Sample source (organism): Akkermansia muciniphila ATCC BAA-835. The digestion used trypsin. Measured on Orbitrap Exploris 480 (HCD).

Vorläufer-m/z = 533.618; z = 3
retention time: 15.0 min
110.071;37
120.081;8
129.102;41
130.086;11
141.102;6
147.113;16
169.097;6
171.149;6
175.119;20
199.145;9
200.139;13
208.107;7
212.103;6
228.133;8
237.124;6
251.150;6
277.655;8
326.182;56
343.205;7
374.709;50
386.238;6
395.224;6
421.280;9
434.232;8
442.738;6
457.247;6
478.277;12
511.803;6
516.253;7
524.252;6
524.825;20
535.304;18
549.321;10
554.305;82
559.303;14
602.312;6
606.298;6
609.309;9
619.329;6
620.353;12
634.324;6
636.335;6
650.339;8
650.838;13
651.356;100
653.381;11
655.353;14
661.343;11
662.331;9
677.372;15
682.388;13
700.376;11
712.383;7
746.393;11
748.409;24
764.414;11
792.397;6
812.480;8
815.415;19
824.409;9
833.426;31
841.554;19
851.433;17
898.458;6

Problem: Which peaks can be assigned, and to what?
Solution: 110.071 is imm. H, 141.102 is PA-CO internal, 169.097 is PA internal, 175.119 is y1, 200.139 is a2, 212.103 is PN internal, 228.133 is b2, 251.150 is LH internal, 277.655 is y5^2+, 326.182 is y6^2+, 343.205 is y3, 374.709 is y7^2+, 457.247 is y4, 478.277 is b4, 549.321 is b5, 554.305 is y5, 620.353 is b6, 634.324 is y6-NH3, 651.356 is y6, 677.372 is b7, 746.393 is b8-H2O, 748.409 is y7, 764.414 is b8, 833.426 is b9-H2O, 851.433 is b9

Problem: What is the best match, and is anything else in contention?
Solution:
1. NILHAAGSSPPPNPAR (prob. 99%)

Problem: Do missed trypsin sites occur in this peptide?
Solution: No.